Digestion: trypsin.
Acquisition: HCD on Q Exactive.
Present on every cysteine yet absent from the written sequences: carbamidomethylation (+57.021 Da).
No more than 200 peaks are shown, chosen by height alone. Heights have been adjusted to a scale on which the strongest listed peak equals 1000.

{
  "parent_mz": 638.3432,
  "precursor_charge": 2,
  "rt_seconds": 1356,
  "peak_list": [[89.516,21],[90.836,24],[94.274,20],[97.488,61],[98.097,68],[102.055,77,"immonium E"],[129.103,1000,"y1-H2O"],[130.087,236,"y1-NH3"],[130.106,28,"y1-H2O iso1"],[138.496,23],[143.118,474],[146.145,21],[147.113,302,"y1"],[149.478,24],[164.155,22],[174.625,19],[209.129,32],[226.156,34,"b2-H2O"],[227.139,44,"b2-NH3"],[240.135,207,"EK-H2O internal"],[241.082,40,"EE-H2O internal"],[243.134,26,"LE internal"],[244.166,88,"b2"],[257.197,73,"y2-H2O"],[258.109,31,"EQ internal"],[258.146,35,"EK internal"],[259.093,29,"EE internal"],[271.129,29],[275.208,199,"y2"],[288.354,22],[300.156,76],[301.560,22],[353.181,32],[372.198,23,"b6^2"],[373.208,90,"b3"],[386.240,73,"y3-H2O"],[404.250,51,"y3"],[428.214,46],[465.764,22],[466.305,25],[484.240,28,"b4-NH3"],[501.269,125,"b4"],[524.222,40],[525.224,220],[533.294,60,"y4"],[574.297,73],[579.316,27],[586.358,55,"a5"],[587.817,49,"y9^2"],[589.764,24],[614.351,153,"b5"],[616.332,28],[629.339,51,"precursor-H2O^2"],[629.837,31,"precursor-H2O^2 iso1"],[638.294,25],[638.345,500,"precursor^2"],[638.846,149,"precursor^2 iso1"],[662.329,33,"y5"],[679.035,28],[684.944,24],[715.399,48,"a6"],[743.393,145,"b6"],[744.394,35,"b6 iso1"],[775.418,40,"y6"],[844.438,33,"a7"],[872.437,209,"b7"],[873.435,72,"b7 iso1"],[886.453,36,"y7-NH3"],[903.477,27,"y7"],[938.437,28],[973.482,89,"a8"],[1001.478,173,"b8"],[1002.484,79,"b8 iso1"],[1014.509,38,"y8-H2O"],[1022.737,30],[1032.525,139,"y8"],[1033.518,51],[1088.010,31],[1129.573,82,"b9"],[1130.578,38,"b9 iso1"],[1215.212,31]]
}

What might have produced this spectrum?
TK[Methyl]EQLEEEKK
ID confidence: 90%